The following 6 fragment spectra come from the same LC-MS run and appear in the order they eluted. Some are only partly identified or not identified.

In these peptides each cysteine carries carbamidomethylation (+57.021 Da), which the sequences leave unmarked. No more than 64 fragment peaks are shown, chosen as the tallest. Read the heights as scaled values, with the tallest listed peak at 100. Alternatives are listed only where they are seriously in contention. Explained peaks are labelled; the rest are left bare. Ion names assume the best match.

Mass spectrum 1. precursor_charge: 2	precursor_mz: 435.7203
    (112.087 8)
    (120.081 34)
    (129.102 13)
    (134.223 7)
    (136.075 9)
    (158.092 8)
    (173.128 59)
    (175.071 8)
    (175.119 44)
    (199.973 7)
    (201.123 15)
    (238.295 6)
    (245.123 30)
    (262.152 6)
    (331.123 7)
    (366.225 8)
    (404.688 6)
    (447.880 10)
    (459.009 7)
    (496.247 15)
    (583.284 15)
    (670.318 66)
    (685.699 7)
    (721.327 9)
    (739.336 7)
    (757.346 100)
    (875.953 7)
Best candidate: none found

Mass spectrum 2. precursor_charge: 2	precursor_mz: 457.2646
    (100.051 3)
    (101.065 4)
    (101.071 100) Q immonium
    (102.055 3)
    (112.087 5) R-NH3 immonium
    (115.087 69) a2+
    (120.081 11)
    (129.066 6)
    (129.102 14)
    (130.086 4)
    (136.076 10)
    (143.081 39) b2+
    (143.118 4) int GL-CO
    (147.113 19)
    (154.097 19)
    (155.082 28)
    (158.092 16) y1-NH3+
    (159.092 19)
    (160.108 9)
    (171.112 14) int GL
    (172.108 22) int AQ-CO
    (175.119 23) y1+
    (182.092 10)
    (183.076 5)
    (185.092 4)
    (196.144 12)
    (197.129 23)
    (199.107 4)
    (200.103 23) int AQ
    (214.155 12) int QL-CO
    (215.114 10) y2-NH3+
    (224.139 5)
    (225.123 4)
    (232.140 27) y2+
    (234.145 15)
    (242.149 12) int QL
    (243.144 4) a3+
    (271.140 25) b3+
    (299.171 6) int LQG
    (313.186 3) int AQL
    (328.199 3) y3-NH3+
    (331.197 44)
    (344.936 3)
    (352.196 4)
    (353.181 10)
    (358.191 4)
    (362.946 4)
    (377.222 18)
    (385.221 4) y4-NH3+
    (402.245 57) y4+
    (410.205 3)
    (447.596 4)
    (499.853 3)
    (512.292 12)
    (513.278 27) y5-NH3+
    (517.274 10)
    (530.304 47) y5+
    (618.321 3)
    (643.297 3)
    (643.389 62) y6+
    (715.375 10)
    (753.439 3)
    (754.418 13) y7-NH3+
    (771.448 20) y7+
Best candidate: AAQLQGLGR (0.99)

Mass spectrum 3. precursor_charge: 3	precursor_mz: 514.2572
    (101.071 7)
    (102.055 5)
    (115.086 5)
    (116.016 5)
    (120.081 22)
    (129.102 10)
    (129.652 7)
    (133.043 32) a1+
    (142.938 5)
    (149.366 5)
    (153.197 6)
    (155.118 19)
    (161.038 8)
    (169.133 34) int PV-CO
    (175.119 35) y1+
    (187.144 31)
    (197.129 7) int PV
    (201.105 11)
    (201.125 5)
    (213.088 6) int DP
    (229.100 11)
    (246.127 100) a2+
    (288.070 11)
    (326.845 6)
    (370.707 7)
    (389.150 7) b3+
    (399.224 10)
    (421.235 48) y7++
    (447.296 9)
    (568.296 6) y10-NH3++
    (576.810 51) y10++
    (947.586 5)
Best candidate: CLDPVDTPNPTRR (0.90)

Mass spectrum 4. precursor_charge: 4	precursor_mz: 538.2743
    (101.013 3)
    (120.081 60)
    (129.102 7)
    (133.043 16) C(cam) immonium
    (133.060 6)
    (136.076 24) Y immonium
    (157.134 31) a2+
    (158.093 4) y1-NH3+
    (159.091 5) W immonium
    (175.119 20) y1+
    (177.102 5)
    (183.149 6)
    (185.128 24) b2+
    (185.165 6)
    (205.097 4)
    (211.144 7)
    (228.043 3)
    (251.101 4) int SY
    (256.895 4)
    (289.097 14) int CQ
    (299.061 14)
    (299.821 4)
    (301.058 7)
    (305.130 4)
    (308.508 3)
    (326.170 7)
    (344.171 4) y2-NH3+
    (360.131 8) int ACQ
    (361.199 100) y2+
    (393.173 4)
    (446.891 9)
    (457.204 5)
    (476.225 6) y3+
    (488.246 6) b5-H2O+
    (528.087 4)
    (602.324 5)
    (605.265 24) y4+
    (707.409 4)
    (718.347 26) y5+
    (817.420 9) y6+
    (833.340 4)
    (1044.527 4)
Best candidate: ALASYVAACQAAGVVIEDWR (0.90)

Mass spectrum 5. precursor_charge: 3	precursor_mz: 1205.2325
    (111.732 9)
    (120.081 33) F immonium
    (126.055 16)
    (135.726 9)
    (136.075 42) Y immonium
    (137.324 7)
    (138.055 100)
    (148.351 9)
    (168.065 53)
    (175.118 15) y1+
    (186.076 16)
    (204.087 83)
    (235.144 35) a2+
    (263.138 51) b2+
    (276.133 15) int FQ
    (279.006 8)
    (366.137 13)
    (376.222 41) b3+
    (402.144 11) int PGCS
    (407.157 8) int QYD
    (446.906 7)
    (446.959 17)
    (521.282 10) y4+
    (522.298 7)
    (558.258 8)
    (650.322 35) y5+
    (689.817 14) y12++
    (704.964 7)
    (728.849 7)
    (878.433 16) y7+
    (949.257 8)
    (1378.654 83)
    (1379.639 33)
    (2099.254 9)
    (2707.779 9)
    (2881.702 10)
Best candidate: YVLYPNNFQFQYDVSSAAQPGCSVLDEAFQR (0.60)

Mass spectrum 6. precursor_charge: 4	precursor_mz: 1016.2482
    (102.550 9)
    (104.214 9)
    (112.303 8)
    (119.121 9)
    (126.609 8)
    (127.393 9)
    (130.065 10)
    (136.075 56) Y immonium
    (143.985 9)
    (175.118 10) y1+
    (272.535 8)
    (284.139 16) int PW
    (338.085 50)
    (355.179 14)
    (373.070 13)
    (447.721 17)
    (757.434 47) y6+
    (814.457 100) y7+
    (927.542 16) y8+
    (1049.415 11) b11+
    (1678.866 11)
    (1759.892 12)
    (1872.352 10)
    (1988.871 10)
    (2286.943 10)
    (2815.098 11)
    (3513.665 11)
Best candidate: SGAGTEDSACIPWAYYSTVDQVKDLYSGLIGPLIVCR (0.60)

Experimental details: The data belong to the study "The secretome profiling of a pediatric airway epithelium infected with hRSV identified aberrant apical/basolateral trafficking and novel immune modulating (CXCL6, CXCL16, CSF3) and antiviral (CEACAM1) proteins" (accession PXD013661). Sample: Homo sapiens. Sample conditions: material: well-differentiated pediatric bronchial epithelial cell culture secretome; time: 96 hours post-infection. Digest: trypsin. These are HCD spectra acquired on Q Exactive.